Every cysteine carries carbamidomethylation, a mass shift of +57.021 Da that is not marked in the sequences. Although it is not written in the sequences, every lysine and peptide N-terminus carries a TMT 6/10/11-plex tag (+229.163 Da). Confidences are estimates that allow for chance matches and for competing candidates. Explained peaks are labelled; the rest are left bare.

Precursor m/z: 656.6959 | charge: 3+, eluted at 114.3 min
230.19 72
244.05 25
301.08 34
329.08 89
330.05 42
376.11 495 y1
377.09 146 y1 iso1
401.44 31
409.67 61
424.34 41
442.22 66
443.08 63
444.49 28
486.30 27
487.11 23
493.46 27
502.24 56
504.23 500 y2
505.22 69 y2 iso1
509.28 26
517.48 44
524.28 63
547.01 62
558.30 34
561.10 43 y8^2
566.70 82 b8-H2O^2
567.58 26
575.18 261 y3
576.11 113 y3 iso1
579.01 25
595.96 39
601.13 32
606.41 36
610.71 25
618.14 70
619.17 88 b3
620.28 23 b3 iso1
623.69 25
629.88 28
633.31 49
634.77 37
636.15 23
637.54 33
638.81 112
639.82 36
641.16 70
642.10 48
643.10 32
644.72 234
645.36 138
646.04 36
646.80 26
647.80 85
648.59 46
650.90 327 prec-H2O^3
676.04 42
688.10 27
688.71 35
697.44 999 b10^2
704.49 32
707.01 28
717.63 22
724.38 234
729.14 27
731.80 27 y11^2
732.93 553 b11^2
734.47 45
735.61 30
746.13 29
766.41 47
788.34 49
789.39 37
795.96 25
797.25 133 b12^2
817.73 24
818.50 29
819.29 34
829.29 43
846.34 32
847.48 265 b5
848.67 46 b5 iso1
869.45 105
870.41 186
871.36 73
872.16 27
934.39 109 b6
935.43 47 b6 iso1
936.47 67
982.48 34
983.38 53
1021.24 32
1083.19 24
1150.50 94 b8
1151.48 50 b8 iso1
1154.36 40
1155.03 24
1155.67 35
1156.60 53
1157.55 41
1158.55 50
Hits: {"YLIDISSENEAQK": "99%"}
Modifications: only the fixed ones | Formula: C81[13C]8H144N18[15N]2O29 | Bonds covered: 8 of 12 | Protein match: Nesprin-1 (Syne1, Q6ZWR6) | Organism: Mus musculus | Precursor neutral mass: 1967.066 Da | Residues the ladder does not order: Y1-L2, D4-I5, S7-E8, N9-E10

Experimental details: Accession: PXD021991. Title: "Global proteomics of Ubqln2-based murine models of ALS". Organisms in this study: Homo sapiens and Mus musculus. The sample: material: hippocampus; tmt channels: Ubqln2 knockout and wild type littermates mixed; method: TMT10-plex SPS-MS3, Orbitrap Fusion; fraction: 7. Digest: trypsin. The experiment used CID for fragmentation. Expect fragment mass errors of up to 0.5 m/z.